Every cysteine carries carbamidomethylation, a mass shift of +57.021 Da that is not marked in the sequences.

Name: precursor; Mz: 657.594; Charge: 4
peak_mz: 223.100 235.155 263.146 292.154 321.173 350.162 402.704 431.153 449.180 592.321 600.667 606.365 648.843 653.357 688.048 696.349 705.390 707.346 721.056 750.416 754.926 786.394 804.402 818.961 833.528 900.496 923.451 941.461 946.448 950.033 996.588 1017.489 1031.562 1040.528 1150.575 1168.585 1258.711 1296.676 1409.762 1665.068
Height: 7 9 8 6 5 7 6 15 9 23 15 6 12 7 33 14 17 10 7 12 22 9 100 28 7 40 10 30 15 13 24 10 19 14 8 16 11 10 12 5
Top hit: ESYSVYVYKVLKQVHPDTGISSK
Confidence in the match: almost certain
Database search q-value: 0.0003
Peak labels: 321.173 [y3] | 402.704 [y8^2] | 592.321 [y6] | 600.667 [y16^3] | 648.843 [y12^2] | 688.048 [y18^3] | 705.390 [y13^2] | 707.346 [y7] | 754.926 [y14^2] | 786.394 [y8-18] | 804.402 [y8] | 818.961 [y15^2] | 900.496 [y16^2] | 923.451 [y9-18] | 941.461 [y9] | 950.033 [y17^2] | 1031.562 [y18^2] | 1040.528 [y10] | 1150.575 [y11-18] | 1168.585 [y11] | 1296.676 [y12] | 1409.762 [y13]

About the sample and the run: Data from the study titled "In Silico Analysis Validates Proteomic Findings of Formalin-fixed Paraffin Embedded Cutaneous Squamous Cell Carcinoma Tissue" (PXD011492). The biological source of the sample is Homo sapiens. Protease for the digest: trypsin. Instrument | LTQ Orbitrap.